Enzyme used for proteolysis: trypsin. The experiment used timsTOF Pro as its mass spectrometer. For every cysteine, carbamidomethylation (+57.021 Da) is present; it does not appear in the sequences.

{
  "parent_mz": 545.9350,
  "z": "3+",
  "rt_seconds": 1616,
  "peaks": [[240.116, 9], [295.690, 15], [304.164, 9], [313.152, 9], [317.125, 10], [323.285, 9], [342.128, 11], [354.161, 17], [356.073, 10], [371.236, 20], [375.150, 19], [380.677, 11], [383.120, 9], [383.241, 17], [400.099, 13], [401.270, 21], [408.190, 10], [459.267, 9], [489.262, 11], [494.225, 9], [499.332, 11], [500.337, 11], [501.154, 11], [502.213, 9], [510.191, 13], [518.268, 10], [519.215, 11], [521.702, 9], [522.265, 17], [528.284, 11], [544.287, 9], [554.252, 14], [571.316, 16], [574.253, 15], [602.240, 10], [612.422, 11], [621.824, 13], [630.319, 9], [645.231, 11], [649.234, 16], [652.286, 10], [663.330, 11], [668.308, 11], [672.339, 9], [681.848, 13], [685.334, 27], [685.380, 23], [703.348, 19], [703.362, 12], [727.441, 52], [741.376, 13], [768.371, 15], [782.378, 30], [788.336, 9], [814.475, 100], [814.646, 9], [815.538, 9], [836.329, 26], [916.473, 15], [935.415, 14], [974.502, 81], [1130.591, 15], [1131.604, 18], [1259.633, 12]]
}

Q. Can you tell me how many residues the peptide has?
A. 15 residues long.

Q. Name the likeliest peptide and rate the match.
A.
- TSSTEGVCSDLVRPK (secure)

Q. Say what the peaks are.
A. y4 (499.332), y6 (727.441), y7 (814.475), y8 (974.502), y10 (1130.591), y11 (1259.633), y11^2 (630.319), y3-NH3 (383.241), y9-H2O^2 (528.284), GVC internal (317.125), STEG internal (375.150), y10 13C (1131.604)

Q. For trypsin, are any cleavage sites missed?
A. It has none.

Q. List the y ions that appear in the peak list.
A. y4, y6, y7, y8, y10 and y11.